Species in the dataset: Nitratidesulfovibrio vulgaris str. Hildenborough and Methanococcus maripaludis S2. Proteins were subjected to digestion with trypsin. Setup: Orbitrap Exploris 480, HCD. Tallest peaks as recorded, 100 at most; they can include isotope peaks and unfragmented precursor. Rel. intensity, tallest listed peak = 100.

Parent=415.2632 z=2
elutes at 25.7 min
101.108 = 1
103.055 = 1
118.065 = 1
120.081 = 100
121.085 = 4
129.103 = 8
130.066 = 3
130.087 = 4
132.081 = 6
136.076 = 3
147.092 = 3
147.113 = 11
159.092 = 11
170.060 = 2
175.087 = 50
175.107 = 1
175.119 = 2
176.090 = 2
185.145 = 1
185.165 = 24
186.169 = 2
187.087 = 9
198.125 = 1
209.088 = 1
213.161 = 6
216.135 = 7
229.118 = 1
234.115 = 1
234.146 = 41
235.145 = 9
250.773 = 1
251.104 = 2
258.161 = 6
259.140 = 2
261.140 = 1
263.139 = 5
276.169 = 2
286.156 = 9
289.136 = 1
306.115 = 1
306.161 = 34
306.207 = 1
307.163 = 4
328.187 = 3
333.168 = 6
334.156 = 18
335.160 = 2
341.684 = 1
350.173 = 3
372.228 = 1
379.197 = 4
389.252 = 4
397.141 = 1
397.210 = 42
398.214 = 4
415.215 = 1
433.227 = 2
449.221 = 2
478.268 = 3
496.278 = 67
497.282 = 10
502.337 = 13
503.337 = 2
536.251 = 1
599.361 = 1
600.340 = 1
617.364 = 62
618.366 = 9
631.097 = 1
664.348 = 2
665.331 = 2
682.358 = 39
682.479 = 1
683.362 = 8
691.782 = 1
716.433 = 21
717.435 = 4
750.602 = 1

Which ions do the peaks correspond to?
175.119 -> y1 +R, 276.169 -> y2 +T, 389.252 -> y3 +L, 502.337 -> y4 +L, 617.364 -> y5 +D, 716.433 -> y6 +V, 213.161 -> b2 +IV, 328.187 -> b3 +D, 259.140 -> y2-NH3, 372.228 -> y3-NH3, 600.340 -> y5-NH3, 185.165 -> a2, 186.169 -> a2 13C, 503.337 -> y4 13C, 618.366 -> y5 13C, 717.435 -> y6 13C

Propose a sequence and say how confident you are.
1. IVDLLTR, 99%

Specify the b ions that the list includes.
b2 and b3.

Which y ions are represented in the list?
y1, y2, y3, y4, y5 and y6.

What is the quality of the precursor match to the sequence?
The mass error is +6.0 ppm, as the calculated m/z is 415.2607.